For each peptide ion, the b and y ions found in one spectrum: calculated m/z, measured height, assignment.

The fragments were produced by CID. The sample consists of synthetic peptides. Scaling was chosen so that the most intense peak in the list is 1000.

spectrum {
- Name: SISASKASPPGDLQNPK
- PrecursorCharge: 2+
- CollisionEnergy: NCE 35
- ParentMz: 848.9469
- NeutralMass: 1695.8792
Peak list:
244.17(10) <y2>;358.21(30) <y3>;446.22(40) <b5>;574.32(60) <b6>;599.35(220) <y5>;626.34(40) <y12(2+)>;645.36(170) <b7>;669.85(30) <y13(2+)>;
670.35(20) <b14(2+)>;705.37(40) <y14(2+)>;714.38(130) <y6>;732.39(440) <b8>;748.89(150) <y15(2+)>;771.40(30) <y7>;805.43(10) <y16(2+)>;829.44(20) <b9>;
868.45(90) <y8>;965.51(1000) <y9>;1052.54(430) <y10>;1098.54(140) <b12>;1123.57(400) <y11>;1211.63(20) <b13>;1251.67(40) <y12>;1338.70(20) <y13>;
1339.69(60) <b14>;1453.73(80) <b15>
}

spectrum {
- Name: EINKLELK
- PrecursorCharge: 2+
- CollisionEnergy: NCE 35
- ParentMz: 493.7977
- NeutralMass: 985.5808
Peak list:
243.13(10) <b2>;260.20(100) <y2>;372.73(10) <y6(2+)>;429.28(20) <y7(2+)>;485.27(1000) <b4>;502.32(20) <y4>;727.40(80) <b6>;744.46(40) <y6>;
840.48(10) <b7>
}

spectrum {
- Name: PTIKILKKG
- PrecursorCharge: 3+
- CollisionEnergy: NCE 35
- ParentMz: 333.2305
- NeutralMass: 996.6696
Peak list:
199.11(80) <b2>;204.13(110) <y2>;220.65(40) <b4(2+)>;223.16(40) <y4(2+)>;277.19(110) <b5(2+)>;279.70(190) <y5(2+)>;312.19(40) <b3>;343.75(80) <y6(2+)>;
397.78(40) <b7(2+)>;400.29(410) <y7(2+)>;440.29(100) <b4>;445.31(180) <y4>;450.82(1000) <y8(2+)>;461.83(20) <b8(2+)>;553.37(10) <b5>;558.40(90) <y5>;
686.49(30) <y6>
}

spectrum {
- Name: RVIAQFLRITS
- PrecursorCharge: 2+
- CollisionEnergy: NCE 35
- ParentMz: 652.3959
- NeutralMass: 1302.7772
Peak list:
207.10(20) <y2>;256.18(20) <b2>;284.68(10) <b5(2+)>;358.22(20) <b6(2+)>;369.26(80) <b3>;414.76(50) <b7(2+)>;440.30(100) <b4>;476.28(70) <y4>;
492.81(1000) <b8(2+)>;549.35(110) <b9(2+)>;568.36(330) <b5>;589.37(60) <y5>;599.87(580) <b10(2+)>;715.42(380) <b6>;736.44(90) <y6>;828.51(340) <b7>;
864.49(80) <y7>;935.53(200) <y8>;1048.61(350) <y9>;1147.68(310) <y10>
}

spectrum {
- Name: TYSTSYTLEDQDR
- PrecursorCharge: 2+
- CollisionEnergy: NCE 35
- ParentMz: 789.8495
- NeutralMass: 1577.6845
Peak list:
265.12(110) <b2>;290.15(40) <y2>;352.15(50) <b3>;418.20(160) <y3>;453.20(20) <b4>;533.23(500) <y4>;540.23(50) <b5>;563.75(10) <y9(2+)>;
614.28(40) <y10(2+)>;657.79(280) <y11(2+)>;662.27(680) <y5>;703.29(80) <b6>;739.33(40) <y12(2+)>;775.36(470) <y6>;804.34(20) <b7>;876.41(1000) <y7>;
917.43(70) <b8>;1039.47(660) <y8>;1046.47(90) <b9>;1126.50(390) <y9>;1161.49(60) <b10>;1227.55(220) <y10>;1289.55(30) <b11>;1314.58(550) <y11>;
1404.58(40) <b12>
}

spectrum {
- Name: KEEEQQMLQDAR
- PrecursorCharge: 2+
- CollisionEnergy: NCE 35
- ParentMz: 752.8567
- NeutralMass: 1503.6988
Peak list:
246.16(480) <y2>;258.14(40) <b2>;361.18(140) <y3>;387.19(40) <b3>;489.24(260) <y4>;516.23(50) <b4>;602.33(350) <y5>;624.29(20) <y10(2+)>;
630.28(10) <b10(2+)>;644.29(90) <b5>;688.81(710) <y11(2+)>;733.37(330) <y6>;772.35(50) <b6>;861.42(280) <y7>;903.39(120) <b7>;989.48(330) <y8>;
1016.47(160) <b8>;1118.53(250) <y9>;1144.53(100) <b9>;1247.57(310) <y10>;1259.56(1000) <b10>;1330.59(60) <b11>;1376.61(280) <y11>
}